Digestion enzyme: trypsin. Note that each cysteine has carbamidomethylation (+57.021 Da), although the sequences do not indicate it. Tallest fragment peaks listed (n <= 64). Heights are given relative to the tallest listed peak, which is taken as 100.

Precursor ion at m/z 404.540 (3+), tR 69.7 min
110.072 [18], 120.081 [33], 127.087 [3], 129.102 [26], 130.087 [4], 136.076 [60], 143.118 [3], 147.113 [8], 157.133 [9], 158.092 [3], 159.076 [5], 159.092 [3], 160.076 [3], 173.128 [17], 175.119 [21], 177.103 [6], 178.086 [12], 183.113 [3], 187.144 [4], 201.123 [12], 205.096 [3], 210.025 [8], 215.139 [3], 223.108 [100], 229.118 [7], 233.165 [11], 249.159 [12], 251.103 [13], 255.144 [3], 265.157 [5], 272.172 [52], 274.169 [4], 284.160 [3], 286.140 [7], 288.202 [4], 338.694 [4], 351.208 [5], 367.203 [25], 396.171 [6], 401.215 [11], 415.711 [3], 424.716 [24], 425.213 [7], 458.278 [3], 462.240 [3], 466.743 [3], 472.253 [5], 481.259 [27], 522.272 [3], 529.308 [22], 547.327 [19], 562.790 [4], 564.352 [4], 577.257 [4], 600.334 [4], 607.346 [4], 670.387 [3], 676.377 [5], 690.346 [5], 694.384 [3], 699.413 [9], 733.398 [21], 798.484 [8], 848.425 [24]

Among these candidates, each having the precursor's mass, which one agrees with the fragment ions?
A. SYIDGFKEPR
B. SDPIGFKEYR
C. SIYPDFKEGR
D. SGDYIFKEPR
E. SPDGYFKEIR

Option A, SYIDGFKEPR. Matching the b and y ions to the spectrum gives 14 for A, 2 for B, 5 for C, 8 for D and 3 for E.

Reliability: 99%
Marked peaks:
  223.108 a2
  136.076 immonium Y
  272.172 y2
  120.081 immonium F
  481.259 y8^2
  367.203 y6^2
  848.425 y7
  424.716 y7^2
  529.308 y4
  175.119 y1
  733.398 y6
  251.103 b2
  201.123 internal ID-CO
  401.215 y3
  229.118 internal ID
  286.140 internal IDG
  177.103 internal GF-CO
  265.157 y4^2
  472.253 y8-H2O^2
  676.377 y5
  562.790 y9^2
  338.694 y5^2
  415.711 y7-H2O^2
  255.144 y2-NH3
  205.096 internal GF
  158.092 y1-NH3